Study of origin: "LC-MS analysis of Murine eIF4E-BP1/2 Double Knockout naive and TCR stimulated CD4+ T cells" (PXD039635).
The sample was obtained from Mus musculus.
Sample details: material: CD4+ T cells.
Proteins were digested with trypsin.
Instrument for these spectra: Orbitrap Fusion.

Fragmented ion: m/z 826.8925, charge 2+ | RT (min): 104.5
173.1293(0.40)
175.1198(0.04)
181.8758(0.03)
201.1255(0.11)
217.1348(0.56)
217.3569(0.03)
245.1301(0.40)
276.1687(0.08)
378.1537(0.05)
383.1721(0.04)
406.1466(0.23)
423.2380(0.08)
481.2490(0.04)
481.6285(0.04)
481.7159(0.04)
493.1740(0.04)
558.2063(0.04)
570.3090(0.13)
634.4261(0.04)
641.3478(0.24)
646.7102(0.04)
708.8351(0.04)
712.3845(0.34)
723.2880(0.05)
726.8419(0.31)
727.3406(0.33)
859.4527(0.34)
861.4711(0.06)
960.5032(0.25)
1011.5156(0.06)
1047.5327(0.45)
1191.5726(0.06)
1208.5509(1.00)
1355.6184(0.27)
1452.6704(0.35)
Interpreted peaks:
175.1198: y1 +R
276.1687: y2 +T
423.2380: y3 +F
570.3090: y4 +F
641.3478: y5 +A
712.3845: y6 +A
859.4527: y7 +F
960.5032: y8 +T
1047.5327: y9 +S
1208.5509: y10 +C(+58.01)
1355.6184: y11 +F
1452.6704: y12 +P
726.8419: y12^2
201.1255: b2 +TV
173.1293: a2
217.1348: PF-CO internal
245.1301: PF internal
406.1466: PFC(+58.01) internal
727.3406: y12^2 M+1
Call: TVPFC(+58.01)STFAAFFTR, probability 99%
Modifications: carboxymethylation on C5 | Formula: C78H109N17O21S | Monoisotopic mass: 1651.7705 Da | Precursor error: -0.0 ppm | Precursor neutral mass: 1651.770 Da